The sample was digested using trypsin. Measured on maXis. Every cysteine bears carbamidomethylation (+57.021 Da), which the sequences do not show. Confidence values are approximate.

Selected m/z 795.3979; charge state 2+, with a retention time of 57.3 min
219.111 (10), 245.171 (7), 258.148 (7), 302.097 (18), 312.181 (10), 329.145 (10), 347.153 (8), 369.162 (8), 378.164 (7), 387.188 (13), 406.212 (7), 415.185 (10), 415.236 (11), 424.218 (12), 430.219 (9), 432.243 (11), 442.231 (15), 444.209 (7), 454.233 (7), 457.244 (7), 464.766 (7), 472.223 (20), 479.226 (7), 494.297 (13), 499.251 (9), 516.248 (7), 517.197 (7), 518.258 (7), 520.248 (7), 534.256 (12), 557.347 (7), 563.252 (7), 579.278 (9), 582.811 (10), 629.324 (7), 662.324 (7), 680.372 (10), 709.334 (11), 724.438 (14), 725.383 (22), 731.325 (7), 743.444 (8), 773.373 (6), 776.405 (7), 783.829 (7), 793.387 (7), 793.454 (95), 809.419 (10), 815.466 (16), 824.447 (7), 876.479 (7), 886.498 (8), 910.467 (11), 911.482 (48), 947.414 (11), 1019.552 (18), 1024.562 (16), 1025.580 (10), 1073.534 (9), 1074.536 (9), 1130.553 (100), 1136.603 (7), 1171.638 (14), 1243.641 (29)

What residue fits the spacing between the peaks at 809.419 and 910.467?
Gap 101.048: threonine (T), residue mass 101.048.

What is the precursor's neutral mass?
By the relation M = (m/z − 1.00728) × 2, M is 1588.781 Da.

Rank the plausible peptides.
SSATLGYTEWFLSK (0.99)

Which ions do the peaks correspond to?
b4-H2O 329.145, b4 347.153, b5-H2O 442.231, y4 494.297, b6-H2O 499.251, b7-H2O 662.324, y5 680.372, y6 809.419, y7 910.467, y8 1073.534, y8 isotope 1074.536, y9 1130.553, y10 1243.641

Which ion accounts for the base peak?
m/z 1130.553 is due to y9, that is, the last 9 residues (GYTEWFLSK), charge 1+.